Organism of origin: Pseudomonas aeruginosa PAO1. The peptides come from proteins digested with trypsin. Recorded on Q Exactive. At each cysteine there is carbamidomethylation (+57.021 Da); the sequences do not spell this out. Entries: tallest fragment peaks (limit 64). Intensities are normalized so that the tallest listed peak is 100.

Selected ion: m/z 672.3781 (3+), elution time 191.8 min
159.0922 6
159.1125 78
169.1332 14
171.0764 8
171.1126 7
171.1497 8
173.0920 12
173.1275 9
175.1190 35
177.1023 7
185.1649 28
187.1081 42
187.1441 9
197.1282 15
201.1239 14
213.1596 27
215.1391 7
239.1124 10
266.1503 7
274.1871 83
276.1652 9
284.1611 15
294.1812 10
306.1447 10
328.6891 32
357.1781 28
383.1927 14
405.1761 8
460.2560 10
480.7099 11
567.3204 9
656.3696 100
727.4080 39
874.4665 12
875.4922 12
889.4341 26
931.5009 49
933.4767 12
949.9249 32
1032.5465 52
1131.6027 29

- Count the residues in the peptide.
  The peptide has 20 residues.

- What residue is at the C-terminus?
  R, arginine.

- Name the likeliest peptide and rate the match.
  SVTSPVSLIVTGFAPVADVR, 99%

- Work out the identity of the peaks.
  a2 = 159.1125; int(PV-CO) = 169.1332; int(VA) = 171.1126; int(VT-CO) = 173.1275; y1 = 175.1190; int(IV-CO) = 185.1649; b2 = 187.1081; int(PV) = 197.1282; int(VT) = 201.1239; int(IV) = 213.1596; int(SPV-H2O) = 266.1503; y2 = 274.1871; int(SPV) = 284.1611; int(TGF) = 306.1447; y6(2+) = 328.6891; b4-H2O = 357.1781; int(PVAD) = 383.1927; y4 = 460.2560; y6 = 656.3696; y7 = 727.4080; y8 = 874.4665; y9 = 931.5009; y10 = 1032.5465; y11 = 1131.6027

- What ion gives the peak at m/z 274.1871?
  It is y2 at m/z 274.1871: the last 2 residues (VR), charge 1+.

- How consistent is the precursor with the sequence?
  Expected m/z 672.3772; deviation +1.3 ppm.

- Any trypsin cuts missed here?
  Zero.

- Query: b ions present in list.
  b2.